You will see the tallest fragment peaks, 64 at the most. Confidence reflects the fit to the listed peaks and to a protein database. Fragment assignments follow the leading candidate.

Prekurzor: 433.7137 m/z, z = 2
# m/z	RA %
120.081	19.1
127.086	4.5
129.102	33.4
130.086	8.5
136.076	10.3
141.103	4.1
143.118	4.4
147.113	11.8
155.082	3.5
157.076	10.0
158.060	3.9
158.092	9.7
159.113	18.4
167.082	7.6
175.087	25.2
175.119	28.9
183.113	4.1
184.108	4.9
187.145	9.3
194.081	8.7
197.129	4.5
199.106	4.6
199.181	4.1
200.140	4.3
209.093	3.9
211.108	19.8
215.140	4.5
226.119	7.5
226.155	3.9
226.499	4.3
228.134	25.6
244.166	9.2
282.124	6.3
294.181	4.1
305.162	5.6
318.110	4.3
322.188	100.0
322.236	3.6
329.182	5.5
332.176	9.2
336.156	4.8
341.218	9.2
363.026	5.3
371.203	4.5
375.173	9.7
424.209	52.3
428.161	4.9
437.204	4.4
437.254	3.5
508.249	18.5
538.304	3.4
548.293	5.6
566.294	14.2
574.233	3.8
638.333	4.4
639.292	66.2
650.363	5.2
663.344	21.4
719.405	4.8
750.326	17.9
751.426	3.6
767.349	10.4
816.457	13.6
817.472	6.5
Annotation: y1 at 175.12, y2 at 322.19, y4 at 508.25, y5 at 639.29, y6 at 767.35, b2 at 228.13, y1-NH3 at 158.09, y2-NH3 at 305.16, y6-NH3 at 750.33, y6-H2O^2+ at 375.17, b2-NH3 at 211.11, a2 at 200.14, internal MAD at 318.11, imm. F at 120.08
Best candidate: VQMADFR (0.95)
PTMs: none | Chemical formula: C37H59N11O11S | Calculated mass: 865.4116 Da | Precursor mass error: +1.4 ppm | Matched intensity: 45% | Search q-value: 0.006 | Observed mass: 865.413 Da

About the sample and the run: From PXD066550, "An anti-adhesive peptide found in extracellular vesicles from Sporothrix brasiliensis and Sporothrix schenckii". The sample material stems from Sporothrix sp. Extracellular vesicles were isolated from two sporotrichosis agents, Sporothrix brasiliensis and Sporothrix schenckii, grown on solid medium, and their protein cargo was characterised by label-free proteomics to find shared and species-specific components. Three biological replicates per species were run, mostly in technical duplicate. Digestion of the proteins employed trypsin. The fragmentation method was HCD, and the measurements were made on Orbitrap Exploris 480.